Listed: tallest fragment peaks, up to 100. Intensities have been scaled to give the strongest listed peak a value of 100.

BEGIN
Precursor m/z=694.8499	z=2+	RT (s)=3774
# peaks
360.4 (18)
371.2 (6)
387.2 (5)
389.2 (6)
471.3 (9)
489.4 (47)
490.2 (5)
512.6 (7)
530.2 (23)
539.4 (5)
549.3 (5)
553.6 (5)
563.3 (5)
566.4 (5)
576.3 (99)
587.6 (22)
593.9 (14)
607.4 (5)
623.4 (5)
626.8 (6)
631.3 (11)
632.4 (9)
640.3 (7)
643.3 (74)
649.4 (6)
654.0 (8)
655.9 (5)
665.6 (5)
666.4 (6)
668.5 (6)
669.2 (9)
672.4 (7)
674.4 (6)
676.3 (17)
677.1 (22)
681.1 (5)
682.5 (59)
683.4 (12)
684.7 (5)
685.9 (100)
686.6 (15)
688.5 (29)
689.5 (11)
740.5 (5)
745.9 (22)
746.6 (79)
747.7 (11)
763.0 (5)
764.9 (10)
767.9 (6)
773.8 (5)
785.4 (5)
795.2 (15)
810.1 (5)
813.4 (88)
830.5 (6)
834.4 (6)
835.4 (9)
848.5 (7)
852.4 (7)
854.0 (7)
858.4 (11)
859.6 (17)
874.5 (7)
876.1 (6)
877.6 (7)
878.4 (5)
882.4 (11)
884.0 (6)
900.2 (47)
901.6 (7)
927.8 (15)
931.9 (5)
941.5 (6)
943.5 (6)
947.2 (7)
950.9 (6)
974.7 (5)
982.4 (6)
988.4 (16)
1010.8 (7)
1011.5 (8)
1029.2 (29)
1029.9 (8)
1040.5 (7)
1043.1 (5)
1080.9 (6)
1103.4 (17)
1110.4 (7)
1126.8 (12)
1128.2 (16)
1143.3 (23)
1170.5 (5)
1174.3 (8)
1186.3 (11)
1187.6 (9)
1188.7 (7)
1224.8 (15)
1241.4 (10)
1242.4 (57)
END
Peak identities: [(360.4, "y3 +NVK"), (489.4, "y4 +E"), (576.3, "y5 +S"), (746.6, "y7 +GL"), (859.6, "y8 +L"), (988.4, "y9 +E"), (1103.4, "y10 +D"), (530.2, "b5"), (643.3, "b6 +L"), (813.4, "b8 +GL"), (900.2, "b9 +S"), (1143.3, "b11 +EN"), (1242.4, "b12 +V"), (471.3, "y4-H2O"), (795.2, "b8-H2O"), (882.4, "b9-H2O"), (1011.5, "b10-H2O"), (685.9, "prec-H2O^2"), (490.2, "y4 M+1"), (747.7, "y7 M+1")]
Peptide matches:
- DVADELGLSENVK (0.99)
Modified residues: none | Precursor mass error: +1.6 ppm | Intensity explained: 51% | Backbone bonds with an ion: 9 of 12 | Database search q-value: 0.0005 | Protein: Xylulose kinase (xylB, A0A1M5ZXK1) | Protein positions: 218-230 | Protein's organism: Butyrivibrio fibrisolvens | Residues the ladder does not order: D1-A3, G7-L8

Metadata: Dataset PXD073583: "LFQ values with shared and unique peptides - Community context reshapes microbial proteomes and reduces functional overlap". Recorded for this sample: medium: YCFA medium. Proteolysis was carried out with trypsin. The spectra were recorded with CID fragmentation. Fragments were measured at unit resolution, so match them within 0.5 m/z.